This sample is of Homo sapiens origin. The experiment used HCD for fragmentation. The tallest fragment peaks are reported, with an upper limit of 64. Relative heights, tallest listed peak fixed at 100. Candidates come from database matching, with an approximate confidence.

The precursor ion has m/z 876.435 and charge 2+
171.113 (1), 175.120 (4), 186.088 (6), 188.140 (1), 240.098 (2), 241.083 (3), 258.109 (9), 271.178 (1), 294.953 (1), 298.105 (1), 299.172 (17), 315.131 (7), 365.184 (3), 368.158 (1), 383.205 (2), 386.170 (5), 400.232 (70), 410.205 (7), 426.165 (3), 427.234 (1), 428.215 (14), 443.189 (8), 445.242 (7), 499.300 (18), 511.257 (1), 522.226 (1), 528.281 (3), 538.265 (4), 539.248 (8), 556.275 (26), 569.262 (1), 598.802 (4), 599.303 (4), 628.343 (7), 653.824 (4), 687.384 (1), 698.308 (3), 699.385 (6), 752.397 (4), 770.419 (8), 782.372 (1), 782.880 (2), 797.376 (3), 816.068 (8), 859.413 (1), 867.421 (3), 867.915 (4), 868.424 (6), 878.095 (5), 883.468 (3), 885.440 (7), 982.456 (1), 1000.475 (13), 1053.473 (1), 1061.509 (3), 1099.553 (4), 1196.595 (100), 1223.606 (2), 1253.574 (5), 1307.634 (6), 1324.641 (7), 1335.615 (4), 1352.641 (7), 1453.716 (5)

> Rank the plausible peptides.
1. IGQEQPVDDAAEVPQR (99%)

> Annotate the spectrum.
1196.595 [y11], 400.232 [y3], 556.275 [b5], 499.300 [y4], 299.172 [b3], 428.215 [b4], 1000.475 [y9], 258.109 [int(QE)], 770.419 [y7], 443.189 [int(GQEQ)], 539.248 [b5-NH3], 1352.641 [b13], 885.440 [y8], 410.205 [b4-H2O], 1324.641 [y12], 315.131 [int(GQE)], 628.343 [y5], 186.088 [int(GQ)], 699.385 [y6], 1307.634 [y12-NH3], 868.424 [y8-NH3], 386.170 [int(QEQ)], 1253.574 [b12], 752.397 [b7], 867.915 [precursor-NH3 2+], 175.120 [y1], 599.303 [y11 2+ iso1], 538.265 [b5-H2O], 653.824 [y12-H2O 2+], 1099.553 [y10], 598.802 [y11 2+], 1335.615 [b13-NH3], 528.281 [a5], 867.421 [b8], 782.880 [y14-H2O 2+ iso1], 383.205 [y3-NH3], 240.098 [int(QE-H2O)], 171.113 [b2], 782.372 [y14-H2O 2+], 271.178 [a3], 368.158 [int(QEQ-H2O)], 569.262 [int(PVDDAA)], 982.456 [b9]

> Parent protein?
Protein OS-9 (OS9, Q13438), residues 383 to 398.

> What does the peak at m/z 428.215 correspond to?
The signal at m/z 428.215 is annotated b4: the first 4 residues (IGQE), charge 1+.

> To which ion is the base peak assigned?
The signal at m/z 1196.595 corresponds to y11, namely the last 11 residues (PVDDAAEVPQR), charge 1+.

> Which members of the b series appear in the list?
b2, b3, b4, b5, b7, b8, b9, b12 and b13.